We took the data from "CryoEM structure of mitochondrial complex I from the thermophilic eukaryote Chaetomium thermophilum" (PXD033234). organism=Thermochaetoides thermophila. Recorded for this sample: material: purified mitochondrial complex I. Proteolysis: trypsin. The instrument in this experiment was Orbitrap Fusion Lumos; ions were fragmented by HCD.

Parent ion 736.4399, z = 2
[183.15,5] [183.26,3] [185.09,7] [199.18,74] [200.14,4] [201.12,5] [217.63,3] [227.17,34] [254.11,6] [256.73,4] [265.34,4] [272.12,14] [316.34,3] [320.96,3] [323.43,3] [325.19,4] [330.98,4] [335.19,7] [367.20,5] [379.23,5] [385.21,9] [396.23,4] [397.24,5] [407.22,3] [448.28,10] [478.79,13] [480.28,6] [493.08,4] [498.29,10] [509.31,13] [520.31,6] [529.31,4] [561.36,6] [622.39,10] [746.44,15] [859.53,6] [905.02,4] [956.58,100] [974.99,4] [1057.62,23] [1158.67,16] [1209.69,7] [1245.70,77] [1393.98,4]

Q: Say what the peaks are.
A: {"199.18": "a(2)", "201.12": "internal IS", "227.17": "b(2)", "325.19": "internal PIN", "335.19": "y(3)", "396.23": "internal PINA", "397.24": "b(4)-H2O", "448.28": "y(4)", "478.79": "y(9)++", "498.29": "b(5)-H2O", "509.31": "internal PINAL", "520.31": "y(10)-H2O++", "529.31": "y(10)++", "561.36": "y(5)", "622.39": "internal PINALI", "746.44": "y(7)", "859.53": "y(8)", "956.58": "y(9)", "1057.62": "y(10)", "1158.67": "y(11)", "1245.70": "y(12)"}

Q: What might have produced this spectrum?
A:
  IISTTPINALISTK	very high